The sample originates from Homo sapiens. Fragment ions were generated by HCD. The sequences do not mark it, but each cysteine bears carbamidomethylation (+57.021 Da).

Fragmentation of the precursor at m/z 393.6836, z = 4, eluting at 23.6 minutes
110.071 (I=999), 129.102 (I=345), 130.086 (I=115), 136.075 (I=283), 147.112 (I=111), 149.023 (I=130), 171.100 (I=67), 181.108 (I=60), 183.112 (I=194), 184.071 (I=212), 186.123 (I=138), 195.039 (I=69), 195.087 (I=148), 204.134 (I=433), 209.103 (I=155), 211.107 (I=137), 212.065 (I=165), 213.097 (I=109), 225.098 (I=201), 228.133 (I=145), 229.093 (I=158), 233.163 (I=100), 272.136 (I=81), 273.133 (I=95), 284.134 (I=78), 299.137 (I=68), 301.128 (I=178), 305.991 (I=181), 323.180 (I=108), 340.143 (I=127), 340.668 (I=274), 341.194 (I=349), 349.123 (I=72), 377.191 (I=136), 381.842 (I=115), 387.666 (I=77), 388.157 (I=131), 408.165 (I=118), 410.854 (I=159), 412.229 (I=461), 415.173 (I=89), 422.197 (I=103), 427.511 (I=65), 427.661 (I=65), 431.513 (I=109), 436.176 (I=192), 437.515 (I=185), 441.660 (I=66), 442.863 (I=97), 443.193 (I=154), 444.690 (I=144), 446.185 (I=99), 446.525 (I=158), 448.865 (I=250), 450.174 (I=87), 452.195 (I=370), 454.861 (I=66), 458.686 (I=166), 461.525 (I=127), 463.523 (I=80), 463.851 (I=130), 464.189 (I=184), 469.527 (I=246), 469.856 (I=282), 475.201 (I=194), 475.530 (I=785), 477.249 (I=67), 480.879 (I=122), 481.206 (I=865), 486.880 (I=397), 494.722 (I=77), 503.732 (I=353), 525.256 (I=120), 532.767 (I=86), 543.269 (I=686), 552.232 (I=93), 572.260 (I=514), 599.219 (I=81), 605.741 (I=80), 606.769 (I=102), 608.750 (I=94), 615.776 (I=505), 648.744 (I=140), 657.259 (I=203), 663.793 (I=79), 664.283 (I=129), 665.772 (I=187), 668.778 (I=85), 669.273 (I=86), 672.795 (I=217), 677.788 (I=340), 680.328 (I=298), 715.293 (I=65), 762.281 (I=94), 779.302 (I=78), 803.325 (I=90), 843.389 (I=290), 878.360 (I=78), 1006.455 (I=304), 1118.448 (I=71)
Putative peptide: LNNSHYYHMAHGK
Assignment confidence: near certain, 99%
Chemical formula: C69H98N22O19S
Theoretical neutral mass: 1570.7099 Da
Backbone bonds with an ion: 12 of 12
Protein: Dihydrolipoyl dehydrogenase, mitochondrial (DLD, P09622)
Protein positions: 92-104
Species: Homo sapiens
Residues whose order the peaks leave open: none
Interpreted peaks:
110.071 → H immonium
129.102 → y1-H2O
130.086 → y1-NH3
136.075 → Y immonium
147.112 → y1
171.100 → y3^2+
181.108 → int(AH-CO)
186.123 → y2-H2O
195.087 → int(HG)
204.134 → y2
209.103 → int(AH)
211.107 → b2-NH3
225.098 → int(SH)
228.133 → b2
229.093 → int(NN)
272.136 → y5^2+
273.133 → int(HY-CO)
301.128 → int(HY)
323.180 → y3-H2O
340.143 → int(HMA)
340.668 → y6^2+
341.194 → y3
381.842 → y9^3+
388.157 → int(SHY)
410.854 → y10^3+
412.229 → y4
422.197 → y7^2+
448.865 → y11^3+
464.189 → int(HYY)
486.880 → y12^3+
503.732 → y8^2+
543.269 → y5
572.260 → y9^2+
606.769 → y10-H2O^2+
615.776 → y10^2+
663.793 → y11-H2O^2+
664.283 → y11-NH3^2+
672.795 → y11^2+
680.328 → y6
843.389 → y7
1006.455 → y8